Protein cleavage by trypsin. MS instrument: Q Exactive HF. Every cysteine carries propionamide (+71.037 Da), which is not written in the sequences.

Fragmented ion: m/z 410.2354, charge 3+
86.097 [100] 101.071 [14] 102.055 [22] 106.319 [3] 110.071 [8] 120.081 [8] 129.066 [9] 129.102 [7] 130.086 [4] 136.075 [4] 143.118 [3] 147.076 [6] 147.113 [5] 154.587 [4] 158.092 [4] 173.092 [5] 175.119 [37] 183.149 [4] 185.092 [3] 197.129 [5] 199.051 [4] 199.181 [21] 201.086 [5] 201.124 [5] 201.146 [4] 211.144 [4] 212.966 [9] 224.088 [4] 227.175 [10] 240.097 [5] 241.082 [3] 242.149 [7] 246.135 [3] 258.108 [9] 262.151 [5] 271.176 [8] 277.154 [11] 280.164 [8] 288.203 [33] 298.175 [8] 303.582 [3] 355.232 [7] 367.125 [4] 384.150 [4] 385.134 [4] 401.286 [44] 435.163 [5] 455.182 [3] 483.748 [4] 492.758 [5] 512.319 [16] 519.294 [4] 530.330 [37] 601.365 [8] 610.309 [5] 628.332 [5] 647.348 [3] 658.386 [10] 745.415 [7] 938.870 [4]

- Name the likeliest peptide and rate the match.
  IIQESGAEILR (prob. 0.99)

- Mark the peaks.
  86.097 is immonium L/I, 401.286 is y3, 530.330 is y4, 175.119 is y1, 288.203 is y2, 102.055 is immonium E, 199.181 is a2, 512.319 is y4-H2O, 101.071 is immonium Q, 658.386 is y6, 227.175 is b2, 129.066 is internal GA, 258.108 is internal QE, 601.365 is y5, 271.176 is y2-NH3, 355.232 is b3, 745.415 is y7, 242.149 is internal IQ, 240.097 is internal QE-H2O, 628.332 is b6, 173.092 is internal AE-CO, 492.758 is y9-H2O++, 201.086 is internal AE, 158.092 is y1-NH3, 201.146 is y3++

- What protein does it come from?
  Aspartate dehydrogenase domain-containing protein (ASPDH, A0AAA9RUK0), residues 241 to 251.